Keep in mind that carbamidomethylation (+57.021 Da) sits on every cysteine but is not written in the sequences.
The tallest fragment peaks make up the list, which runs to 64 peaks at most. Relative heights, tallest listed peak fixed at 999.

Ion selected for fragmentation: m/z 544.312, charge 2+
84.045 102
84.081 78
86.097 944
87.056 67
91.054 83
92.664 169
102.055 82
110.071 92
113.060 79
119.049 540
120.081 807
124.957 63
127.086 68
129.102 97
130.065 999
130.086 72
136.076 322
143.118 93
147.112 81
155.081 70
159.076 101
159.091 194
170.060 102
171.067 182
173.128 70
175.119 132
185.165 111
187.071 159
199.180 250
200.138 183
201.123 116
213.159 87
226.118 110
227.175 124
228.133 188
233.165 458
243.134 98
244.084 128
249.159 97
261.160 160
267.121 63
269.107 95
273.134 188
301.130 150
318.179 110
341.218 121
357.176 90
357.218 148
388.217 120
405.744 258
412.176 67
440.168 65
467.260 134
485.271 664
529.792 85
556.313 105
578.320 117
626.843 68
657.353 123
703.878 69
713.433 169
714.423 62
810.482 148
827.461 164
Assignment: FLGLTAPPGSK, very high
Chemical formula: C51H82N12O14
Theoretical neutral mass: 1086.6073 Da
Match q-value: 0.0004
Source protein: Adapter SH3BGRL (SH3BGRL, O75368)
Taxon: Homo sapiens
Peptide ends: one end was not made by the enzyme
Explained peaks: {"imm K-NH3": 84.081, "imm L/I": 86.097, "imm F": 120.081, "y1-H2O": 129.102, "y1-NH3": 130.086, "y1": 147.112, "a2": 233.165, "b2": 261.160, "b3": 318.179, "y4": 388.217, "y5-H2O": 467.260, "y5": 485.271, "y6": 556.313, "y7": 657.353, "y9": 827.461}

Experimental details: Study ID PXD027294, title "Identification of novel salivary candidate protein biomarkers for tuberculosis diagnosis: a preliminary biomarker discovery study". organism=Homo sapiens. Sample details: material: saliva. The protease used was trypsin. Run on Q Exactive, fragmented with HCD.